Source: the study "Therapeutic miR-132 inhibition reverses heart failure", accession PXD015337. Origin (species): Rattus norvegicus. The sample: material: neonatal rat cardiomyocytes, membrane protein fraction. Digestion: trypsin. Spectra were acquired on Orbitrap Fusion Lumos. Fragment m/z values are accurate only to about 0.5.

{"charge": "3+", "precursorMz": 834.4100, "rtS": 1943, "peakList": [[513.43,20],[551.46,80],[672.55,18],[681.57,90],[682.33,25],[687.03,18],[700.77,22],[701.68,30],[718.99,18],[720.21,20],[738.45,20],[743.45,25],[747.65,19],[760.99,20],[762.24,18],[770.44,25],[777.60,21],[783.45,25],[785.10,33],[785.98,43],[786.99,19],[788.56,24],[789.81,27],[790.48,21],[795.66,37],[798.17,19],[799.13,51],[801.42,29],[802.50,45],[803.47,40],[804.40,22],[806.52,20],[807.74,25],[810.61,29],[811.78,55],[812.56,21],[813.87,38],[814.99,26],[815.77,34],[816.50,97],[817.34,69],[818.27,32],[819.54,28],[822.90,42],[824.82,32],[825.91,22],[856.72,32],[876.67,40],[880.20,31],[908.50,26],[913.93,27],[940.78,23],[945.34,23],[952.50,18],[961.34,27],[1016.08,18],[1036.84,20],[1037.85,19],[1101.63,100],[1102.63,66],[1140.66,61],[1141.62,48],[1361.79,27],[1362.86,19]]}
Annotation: y(10) = 1101.63; y(10)^2 = 551.46; y(12) = 1361.79; y(12)^2 = 681.57; y(14)^2 = 822.90; y(16)^2 = 880.20; b(7) = 743.45; b(11) = 1140.66; b(13)^2 = 700.77; b(8)-NH3 = 783.45; y(10) M+1 = 1102.63; b(11) M+1 = 1141.62; y(12) M+1 = 1362.86
Possible peptides:
1) TGKQEAQGGPWPYPSSQTQQAVR 0.60
2) anything else 0.40